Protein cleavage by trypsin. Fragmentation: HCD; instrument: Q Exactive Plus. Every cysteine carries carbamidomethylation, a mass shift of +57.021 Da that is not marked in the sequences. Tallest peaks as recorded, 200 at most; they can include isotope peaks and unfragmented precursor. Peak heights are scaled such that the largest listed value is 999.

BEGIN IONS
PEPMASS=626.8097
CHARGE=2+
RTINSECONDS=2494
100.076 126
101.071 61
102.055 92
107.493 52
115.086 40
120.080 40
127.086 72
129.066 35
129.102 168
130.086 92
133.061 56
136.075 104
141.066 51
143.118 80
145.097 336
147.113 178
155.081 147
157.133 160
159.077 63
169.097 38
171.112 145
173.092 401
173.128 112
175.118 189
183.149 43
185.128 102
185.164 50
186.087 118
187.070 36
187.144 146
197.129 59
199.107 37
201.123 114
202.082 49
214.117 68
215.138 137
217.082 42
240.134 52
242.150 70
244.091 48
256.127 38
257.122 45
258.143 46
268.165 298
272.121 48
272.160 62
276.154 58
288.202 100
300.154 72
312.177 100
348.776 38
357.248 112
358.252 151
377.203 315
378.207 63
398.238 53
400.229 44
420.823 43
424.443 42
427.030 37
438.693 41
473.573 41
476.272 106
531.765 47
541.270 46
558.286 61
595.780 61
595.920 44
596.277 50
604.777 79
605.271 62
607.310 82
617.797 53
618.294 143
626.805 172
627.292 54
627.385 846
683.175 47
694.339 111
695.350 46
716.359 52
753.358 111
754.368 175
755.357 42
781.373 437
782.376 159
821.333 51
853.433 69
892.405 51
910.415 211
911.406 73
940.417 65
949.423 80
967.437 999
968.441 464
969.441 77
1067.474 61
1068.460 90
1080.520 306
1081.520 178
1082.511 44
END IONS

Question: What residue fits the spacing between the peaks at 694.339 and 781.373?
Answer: The gap equals 87.034 and corresponds to serine (S), which has a residue mass of 87.032.

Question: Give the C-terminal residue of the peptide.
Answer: Lysine, written K.

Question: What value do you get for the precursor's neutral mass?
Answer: Applying (m/z − 1.00728) × 2 yields 1251.605 Da.

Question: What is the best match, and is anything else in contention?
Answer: ATLGESSMVTEK (99%)

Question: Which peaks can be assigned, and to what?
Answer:
147.113	y1
276.154	y2
377.203	y3
476.272	y4
607.310	y5
694.339	y6
781.373	y7
910.415	y8
967.437	y9
1080.520	y10
173.092	b2
129.102	y1-H2O
130.086	y1-NH3
258.143	y2-H2O
892.405	y8-H2O
949.423	y9-H2O
155.081	b2-H2O
268.165	b3-H2O
145.097	a2
617.797	precursor-H2O++
618.294	precursor-NH3++
626.805	precursor++
143.118	int(LG-CO)
159.077	int(GE-CO)
171.112	int(LG)
173.128	int(VT-CO)
187.070	int(GE)
187.144	int(TL-CO)
197.129	int(TL-H2O)
201.123	int(VT)
215.138	int(TL)
217.082	int(ES)
272.160	int(TLG)
300.154	int(LGE)
102.055	imm(E)
378.207	y3 M+1
782.376	y7 M+1
968.441	y9 M+1
969.441	y9 M+2
1081.520	y10 M+1

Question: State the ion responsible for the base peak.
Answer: m/z 967.437 is assigned as y9, that is, the last 9 residues (GESSMVTEK), charge 1+.

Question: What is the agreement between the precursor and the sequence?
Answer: Error +2.5 ppm vs. calculated m/z 626.8081.

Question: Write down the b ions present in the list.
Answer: b2.